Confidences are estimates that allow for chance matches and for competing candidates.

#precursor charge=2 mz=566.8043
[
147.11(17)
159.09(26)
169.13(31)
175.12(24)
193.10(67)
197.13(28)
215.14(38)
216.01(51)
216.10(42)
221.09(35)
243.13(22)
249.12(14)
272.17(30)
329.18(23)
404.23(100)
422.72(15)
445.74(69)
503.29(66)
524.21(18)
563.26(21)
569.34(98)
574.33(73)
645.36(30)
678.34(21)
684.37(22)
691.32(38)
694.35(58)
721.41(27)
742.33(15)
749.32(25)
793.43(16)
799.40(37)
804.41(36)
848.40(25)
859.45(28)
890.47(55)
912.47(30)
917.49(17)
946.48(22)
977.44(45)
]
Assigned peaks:
* 445.74 = y_9++
* 694.35 = y_7
* 890.47 = y_9
* 215.14 = a_2
* 243.13 = b_2
* 678.34 = b_7-NH3
* 147.11 = y_1
Match: LEPVNAASFGK
Reliability: probable, 90%
Competing matches: none
Modifications: none
Theoretical neutral mass: 1131.5924 Da
Mass error: +1.4 ppm
From protein: Regulatory factor X1 (RFX1, E1BP11)
Residues: 529-539
Residues the ladder does not order: L1-E2, P3-V4, N5-G10

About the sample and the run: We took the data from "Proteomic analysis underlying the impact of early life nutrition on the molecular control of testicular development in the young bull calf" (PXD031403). Source organism: Bos taurus. Sample conditions: material: testes parenchyma. Digestion: trypsin. Instrument and fragmentation method: Q Exactive, HCD.